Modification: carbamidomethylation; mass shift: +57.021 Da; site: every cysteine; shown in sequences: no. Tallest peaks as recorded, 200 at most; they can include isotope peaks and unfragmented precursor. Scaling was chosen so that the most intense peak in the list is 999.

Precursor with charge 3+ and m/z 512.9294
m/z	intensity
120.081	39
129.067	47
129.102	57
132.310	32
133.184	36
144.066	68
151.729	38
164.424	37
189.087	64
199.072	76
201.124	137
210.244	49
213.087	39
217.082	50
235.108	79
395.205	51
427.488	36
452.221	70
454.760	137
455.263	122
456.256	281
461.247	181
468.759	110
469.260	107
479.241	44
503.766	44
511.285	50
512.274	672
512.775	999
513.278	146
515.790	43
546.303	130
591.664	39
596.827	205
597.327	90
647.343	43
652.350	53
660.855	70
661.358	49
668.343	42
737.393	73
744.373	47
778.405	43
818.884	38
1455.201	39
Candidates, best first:
* DTQTAVPRPDPSRP - probable
Modified residues: none; Precursor error: -1.9 ppm; Share of listed intensity explained: 26%; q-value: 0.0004; Organism: Trichoplusia ni; Precursor neutral mass: 1535.766 Da
Assignments: 456.256 -> y4, 668.343 -> y6, 461.247 -> y8++, 546.303 -> y10++, 596.827 -> y11++, 660.855 -> y12++, 217.082 -> b2, 199.072 -> b2-H2O, 189.087 -> a2, 213.087 -> internal PD, 597.327 -> y11++ iso1, 661.358 -> y12++ iso1

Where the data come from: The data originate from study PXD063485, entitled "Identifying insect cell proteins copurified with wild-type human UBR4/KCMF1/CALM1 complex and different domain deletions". Organism: Trichoplusia ni. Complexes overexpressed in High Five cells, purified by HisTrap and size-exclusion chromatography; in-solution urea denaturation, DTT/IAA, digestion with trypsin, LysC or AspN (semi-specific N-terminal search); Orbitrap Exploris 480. Experimental condition: strain: High Five cells; material: purified recombinant human UBR4/KCMF1/CALM1 complex with copurified insect proteins; extract: HisTrap affinity and size-exclusion purification. Proteolysis: Asp-N. Fragmentation by HCD; spectra measured on Orbitrap Exploris 480.